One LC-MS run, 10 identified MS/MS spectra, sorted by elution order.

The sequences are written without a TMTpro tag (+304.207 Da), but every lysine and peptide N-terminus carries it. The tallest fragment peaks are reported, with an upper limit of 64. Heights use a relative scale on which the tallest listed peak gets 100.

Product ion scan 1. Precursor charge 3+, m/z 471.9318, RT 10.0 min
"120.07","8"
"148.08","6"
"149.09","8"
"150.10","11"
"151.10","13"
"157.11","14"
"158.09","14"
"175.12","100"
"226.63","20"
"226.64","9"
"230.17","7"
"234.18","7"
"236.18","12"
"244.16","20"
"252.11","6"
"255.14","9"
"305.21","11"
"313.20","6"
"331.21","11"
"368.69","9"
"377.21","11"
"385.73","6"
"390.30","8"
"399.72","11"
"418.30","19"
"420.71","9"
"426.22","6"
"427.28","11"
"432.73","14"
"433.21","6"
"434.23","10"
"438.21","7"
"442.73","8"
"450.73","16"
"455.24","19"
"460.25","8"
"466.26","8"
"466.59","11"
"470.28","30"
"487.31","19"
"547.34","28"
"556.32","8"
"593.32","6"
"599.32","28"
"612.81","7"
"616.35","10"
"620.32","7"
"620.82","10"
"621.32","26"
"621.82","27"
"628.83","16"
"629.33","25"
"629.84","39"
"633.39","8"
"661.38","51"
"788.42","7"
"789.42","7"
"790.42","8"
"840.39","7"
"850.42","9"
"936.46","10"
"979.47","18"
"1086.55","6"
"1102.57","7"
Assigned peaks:
157.11 y1-H2O
158.09 y1-NH3
175.12 y1
244.16 y4^2
252.11 int NH
305.21 cleaved tag
313.20 int GVR
368.69 y6-NH3^2
377.21 y6^2
390.30 a1
399.72 b4^2
418.30 b1
434.23 y7^2
455.24 b5-H2O^2
466.26 prec-NH3^3
466.59 prec-NH3^3 iso1
470.28 y4-NH3
487.31 y4
547.34 b2
599.32 y5-NH3
616.35 y5
633.39 a3
661.38 b3
850.42 y7-NH3
979.47 y8-NH3
Hits:
  IENHEGVRR (0.99)

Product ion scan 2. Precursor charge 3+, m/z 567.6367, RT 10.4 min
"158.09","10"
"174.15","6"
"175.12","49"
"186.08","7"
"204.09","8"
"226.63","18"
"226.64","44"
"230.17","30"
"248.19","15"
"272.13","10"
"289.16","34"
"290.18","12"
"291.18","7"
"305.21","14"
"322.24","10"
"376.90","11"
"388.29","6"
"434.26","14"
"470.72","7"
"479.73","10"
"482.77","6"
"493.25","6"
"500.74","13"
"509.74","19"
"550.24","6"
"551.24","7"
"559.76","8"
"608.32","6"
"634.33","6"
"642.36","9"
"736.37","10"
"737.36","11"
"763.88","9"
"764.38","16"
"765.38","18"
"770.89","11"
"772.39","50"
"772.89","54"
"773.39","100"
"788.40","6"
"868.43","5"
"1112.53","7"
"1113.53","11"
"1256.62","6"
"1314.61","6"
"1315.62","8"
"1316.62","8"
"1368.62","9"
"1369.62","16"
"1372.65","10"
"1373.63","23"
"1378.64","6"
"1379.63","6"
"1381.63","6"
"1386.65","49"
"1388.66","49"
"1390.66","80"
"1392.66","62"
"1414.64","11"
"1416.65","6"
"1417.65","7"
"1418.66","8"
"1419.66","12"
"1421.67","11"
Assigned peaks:
158.09 y1-NH3
175.12 y1
272.13 y2-NH3
289.16 y2
305.21 cleaved tag
434.26 b1
482.77 y5^2
608.32 b3
634.33 y8^2
642.36 b6^2
737.36 b4
Hits:
  ESSENKENR (0.90)

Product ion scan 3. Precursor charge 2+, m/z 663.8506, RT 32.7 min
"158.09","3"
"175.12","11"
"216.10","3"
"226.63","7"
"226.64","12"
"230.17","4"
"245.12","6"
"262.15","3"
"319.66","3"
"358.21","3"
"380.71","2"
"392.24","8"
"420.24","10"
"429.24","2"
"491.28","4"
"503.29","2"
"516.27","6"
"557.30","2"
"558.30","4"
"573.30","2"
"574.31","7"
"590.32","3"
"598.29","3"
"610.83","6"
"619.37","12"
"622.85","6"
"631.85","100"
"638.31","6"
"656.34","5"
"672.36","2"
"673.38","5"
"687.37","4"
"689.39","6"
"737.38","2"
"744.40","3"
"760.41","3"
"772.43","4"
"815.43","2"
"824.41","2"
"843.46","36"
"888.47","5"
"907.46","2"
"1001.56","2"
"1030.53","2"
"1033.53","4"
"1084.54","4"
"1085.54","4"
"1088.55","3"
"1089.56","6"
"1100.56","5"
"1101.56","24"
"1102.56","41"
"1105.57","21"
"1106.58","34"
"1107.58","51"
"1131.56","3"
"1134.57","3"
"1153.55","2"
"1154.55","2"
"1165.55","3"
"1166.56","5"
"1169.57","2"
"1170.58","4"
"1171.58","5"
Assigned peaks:
158.09 y1-NH3
175.12 y1
245.12 y2-NH3
262.15 y2
358.21 y3-NH3
392.24 a1
420.24 b1
491.28 b2
503.29 y4
573.30 y5-NH3
574.31 b3-CH4SO
590.32 y5
631.85 prec-CH4SO^2
638.31 b3
672.36 y6-NH3
673.38 b4-CH4SO
689.39 y6
737.38 b4
760.41 b5-CH4SO
772.43 y7-CH4SO
824.41 b5
843.46 y8-CH4SO
888.47 b6-CH4SO
907.46 y8
1001.56 b7-CH4SO
1134.57 b8-H2O
Hits:
  DAM[+15.9949]VSQLSR (0.90)

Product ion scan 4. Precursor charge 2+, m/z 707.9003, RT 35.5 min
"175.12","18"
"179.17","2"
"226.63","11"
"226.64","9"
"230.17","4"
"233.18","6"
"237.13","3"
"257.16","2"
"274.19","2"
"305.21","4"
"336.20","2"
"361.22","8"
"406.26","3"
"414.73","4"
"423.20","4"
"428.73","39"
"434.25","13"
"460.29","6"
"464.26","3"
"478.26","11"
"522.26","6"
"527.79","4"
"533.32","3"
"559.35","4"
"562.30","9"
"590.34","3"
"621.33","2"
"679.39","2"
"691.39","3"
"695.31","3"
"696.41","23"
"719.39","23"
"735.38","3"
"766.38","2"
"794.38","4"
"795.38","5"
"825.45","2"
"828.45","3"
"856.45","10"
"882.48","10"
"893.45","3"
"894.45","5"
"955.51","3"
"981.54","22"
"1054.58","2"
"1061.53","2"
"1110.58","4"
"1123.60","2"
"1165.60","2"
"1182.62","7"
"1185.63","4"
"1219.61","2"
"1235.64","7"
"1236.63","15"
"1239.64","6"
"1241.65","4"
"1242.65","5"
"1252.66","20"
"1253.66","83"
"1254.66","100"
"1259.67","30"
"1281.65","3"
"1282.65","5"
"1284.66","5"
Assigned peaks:
175.12 y1
257.16 y2-NH3
274.19 y2
305.21 cleaved tag
336.20 int HVV
361.22 y3
406.26 a1
423.20 int VGEH
428.73 b5^2
434.25 b1
460.29 y4
478.26 b6^2
527.79 b7^2
533.32 b2
559.35 y5
562.30 b8-H2O^2
590.34 b3
679.39 y6-NH3
691.39 a4
696.41 y6
719.39 b4
825.45 y7
828.45 a5
856.45 b5
882.48 y8
955.51 b6
981.54 y9
1054.58 b7
1123.60 b8-H2O
Hits:
  EVGEHVVSVR (0.99)

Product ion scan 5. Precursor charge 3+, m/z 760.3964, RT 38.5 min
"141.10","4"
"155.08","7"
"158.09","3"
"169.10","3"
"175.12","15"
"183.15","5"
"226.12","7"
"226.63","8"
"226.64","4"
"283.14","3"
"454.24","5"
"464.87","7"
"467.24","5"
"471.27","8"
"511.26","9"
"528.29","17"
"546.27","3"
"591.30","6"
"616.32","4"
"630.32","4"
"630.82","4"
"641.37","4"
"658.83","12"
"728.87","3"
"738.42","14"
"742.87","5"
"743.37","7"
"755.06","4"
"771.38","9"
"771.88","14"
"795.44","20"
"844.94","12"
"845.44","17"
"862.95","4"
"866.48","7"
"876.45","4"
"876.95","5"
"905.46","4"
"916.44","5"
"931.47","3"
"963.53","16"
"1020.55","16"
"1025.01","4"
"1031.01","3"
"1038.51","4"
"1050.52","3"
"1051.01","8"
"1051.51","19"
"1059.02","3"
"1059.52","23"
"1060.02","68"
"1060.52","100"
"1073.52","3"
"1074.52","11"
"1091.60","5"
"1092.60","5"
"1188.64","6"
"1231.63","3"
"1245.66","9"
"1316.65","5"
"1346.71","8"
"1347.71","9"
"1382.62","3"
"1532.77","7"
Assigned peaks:
141.10 int PA-CO
155.08 int GP
158.09 y1-NH3
169.10 int PA
175.12 y1
226.12 int GPA
283.14 int GPAG
454.24 y5-NH3
467.24 b6^2
471.27 y5
511.26 y6-NH3
528.29 y6
546.27 b8^2
591.30 b3
630.32 b10^2
630.82 b10^2 iso1
641.37 y7
658.83 b11^2
738.42 y8
742.87 b13^2
743.37 b13^2 iso1
771.38 b14^2
771.88 b14^2 iso1
795.44 y9
844.94 y19^2
845.44 y19^2 iso1
866.48 y10
876.45 b16^2
876.95 b16^2 iso1
916.44 b6-NH3
963.53 y11
1020.55 y12
1073.52 b8-H2O
1074.52 b8-NH3
1091.60 y13
1092.60 y13 iso1
1188.64 y14
1245.66 y15
1316.65 b11
1346.71 y16
1347.71 y16 iso1
1532.77 y18
Hits:
  NGDRGETGPAGPAGPIGPAGAR (0.99)

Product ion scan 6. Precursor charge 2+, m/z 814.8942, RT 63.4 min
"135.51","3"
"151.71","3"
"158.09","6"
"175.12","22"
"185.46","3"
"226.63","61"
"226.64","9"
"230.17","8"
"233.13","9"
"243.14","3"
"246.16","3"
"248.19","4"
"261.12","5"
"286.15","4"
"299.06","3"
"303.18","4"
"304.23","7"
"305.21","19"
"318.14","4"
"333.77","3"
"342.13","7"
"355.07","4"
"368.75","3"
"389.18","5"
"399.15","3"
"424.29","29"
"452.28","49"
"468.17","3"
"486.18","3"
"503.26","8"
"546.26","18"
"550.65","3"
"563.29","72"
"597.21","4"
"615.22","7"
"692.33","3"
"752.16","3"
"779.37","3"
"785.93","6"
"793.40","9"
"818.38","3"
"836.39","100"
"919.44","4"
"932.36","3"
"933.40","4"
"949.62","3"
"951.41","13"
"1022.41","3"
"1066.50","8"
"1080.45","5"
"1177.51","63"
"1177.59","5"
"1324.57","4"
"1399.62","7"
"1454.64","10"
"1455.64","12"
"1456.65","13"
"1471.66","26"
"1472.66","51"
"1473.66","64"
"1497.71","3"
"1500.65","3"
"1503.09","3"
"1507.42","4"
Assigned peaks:
158.09 y1-NH3
175.12 y1
233.13 int PY-CO
246.16 y2
261.12 int PY
286.15 y3-NH3
303.18 y3
305.21 cleaved tag
318.14 int PYG
342.13 int PED
389.18 int PYGA
399.15 int PEDG
424.29 a1
452.28 b1
486.18 int PEDGS
546.26 y5-NH3
563.29 y5
615.22 int PEDGSE
692.33 y6
779.37 y7
793.40 b4
818.38 y8-H2O
836.39 y8
919.44 b6-H2O
933.40 y9-H2O
951.41 y9
1066.50 b7
1080.45 y10
1177.51 y11
Hits:
  FPEDGSEPYGAR (0.99)

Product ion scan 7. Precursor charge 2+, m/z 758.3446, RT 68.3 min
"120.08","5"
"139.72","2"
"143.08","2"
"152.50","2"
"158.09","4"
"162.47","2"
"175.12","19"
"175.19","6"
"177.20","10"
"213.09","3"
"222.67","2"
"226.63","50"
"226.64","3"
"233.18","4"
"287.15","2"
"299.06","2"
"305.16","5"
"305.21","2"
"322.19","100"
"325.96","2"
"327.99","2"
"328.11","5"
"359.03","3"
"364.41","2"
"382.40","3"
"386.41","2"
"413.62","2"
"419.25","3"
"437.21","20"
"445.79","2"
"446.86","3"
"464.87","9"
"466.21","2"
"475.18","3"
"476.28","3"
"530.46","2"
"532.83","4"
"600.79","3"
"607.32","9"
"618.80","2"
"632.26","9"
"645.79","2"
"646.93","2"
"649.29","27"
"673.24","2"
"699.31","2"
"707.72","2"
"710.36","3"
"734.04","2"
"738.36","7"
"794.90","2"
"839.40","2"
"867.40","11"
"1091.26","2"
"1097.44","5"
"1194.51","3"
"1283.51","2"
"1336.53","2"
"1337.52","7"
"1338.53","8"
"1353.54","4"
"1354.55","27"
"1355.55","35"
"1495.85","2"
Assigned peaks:
120.08 imm F
158.09 y1-NH3
175.12 y1
213.09 int PD
305.16 y2-NH3
305.21 cleaved tag
322.19 y2
328.11 int PDD
419.25 b1
437.21 y3
475.18 int PDDF
476.28 b2
607.32 b3
632.26 y5-NH3
649.29 y5
710.36 a4
738.36 b4
839.40 a5
867.40 b5
1097.44 y9
1194.51 b8
Hits:
  NGMMEPDDFR (0.99)

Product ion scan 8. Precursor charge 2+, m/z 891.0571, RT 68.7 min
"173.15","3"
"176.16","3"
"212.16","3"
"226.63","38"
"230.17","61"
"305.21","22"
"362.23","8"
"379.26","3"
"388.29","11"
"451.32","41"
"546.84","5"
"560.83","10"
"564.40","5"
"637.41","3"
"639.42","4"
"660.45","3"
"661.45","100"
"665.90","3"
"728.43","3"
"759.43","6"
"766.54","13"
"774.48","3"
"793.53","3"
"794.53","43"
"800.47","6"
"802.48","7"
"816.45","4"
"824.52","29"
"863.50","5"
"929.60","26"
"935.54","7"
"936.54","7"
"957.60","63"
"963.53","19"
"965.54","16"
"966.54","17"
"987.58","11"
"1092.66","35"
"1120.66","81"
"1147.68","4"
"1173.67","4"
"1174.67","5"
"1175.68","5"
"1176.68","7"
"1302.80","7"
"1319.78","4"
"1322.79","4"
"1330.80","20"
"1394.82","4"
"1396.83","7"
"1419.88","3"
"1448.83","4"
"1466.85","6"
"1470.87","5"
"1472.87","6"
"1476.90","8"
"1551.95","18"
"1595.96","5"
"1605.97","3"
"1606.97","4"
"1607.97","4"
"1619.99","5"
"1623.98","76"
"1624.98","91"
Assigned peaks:
305.21 cleaved tag
362.23 b1
451.32 y1
560.83 b4^2
564.40 y2
661.45 y3
665.90 b6^2
759.43 int KYY
766.54 a2
794.53 b2
824.52 y4
929.60 a3
957.60 b3
987.58 y5
1092.66 a4
1120.66 b4
1302.80 a6
1330.80 b6
1419.88 y6
Hits:
  GKYYPLK (0.99)

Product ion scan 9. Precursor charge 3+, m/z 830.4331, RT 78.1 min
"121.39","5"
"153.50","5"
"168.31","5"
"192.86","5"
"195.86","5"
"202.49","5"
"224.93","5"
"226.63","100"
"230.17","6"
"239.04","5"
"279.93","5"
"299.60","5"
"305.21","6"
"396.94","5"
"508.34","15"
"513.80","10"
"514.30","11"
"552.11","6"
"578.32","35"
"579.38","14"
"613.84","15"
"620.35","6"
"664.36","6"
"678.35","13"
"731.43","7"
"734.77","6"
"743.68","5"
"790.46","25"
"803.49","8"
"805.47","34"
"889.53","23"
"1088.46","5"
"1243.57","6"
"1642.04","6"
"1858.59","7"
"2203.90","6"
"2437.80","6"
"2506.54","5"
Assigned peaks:
305.21 cleaved tag
508.34 y2
513.80 b7^2
514.30 b7^2 iso1
578.32 b8^2
579.38 y3
613.84 b9^2
620.35 b3
678.35 b10^2
790.46 b5
805.47 y5
889.53 b6
Hits:
  TDVLGVHEAEAEEPEAGK (0.99)

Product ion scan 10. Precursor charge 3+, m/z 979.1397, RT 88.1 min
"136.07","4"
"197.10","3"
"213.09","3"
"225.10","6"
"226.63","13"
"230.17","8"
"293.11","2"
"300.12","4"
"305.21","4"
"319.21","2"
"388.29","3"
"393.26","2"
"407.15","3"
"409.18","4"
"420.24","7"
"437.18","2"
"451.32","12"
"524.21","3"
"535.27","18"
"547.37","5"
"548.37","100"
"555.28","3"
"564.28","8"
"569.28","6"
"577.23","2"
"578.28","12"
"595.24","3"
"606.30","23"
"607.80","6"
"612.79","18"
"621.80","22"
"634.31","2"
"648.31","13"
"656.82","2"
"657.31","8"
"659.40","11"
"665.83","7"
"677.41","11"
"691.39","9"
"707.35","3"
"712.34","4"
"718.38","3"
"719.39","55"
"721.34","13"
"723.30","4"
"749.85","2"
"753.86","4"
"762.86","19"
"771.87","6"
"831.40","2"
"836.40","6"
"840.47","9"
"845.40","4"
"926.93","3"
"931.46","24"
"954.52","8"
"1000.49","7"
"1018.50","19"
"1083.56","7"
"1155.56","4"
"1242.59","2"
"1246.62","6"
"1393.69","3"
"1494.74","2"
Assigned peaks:
136.07 imm Y
197.10 int SH-CO
213.09 int PD
225.10 int SH
293.11 int YE
300.12 int PDS
305.21 cleaved tag
407.15 int YEN
420.24 b1
437.18 int PDSH
451.32 y1
524.21 int PDSHS
535.27 b2
548.37 y2
569.28 b8-H2O^2
578.28 b8^2
595.24 int PDSHSA
606.30 b3
612.79 b9-H2O^2
621.80 b9^2
648.31 b10-H2O^2
657.31 b10^2
659.40 y3-H2O
677.41 y3
691.39 a4
712.34 b11-H2O^2
719.39 b4
721.34 b11^2
762.86 b12-H2O^2
771.87 b12^2
836.40 b13-H2O^2
840.47 y4
845.40 b13^2
926.93 b14^2
931.46 b6
954.52 y5
1000.49 b7-H2O
1018.50 b7
1083.56 y6
1155.56 b8
1242.59 b9
1246.62 y7
1393.69 y8
1494.74 y9
Hits:
  DDALPDSHSAQTFYENYEPK (0.99)

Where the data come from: Sample source (organism): Mus musculus. The study examines age-related changes in protein solubility (the insoluble proteome) in mouse tibialis anterior muscle. Soluble and insoluble tissue fractions from mice of different ages were labelled with 18-plex TMT, pooled, and fractionated before LC-MS/MS. The sample: material: tibialis anterior muscle; fraction: 42. The digestion used trypsin. Instrument: Orbitrap Exploris 480; fragmentation: HCD.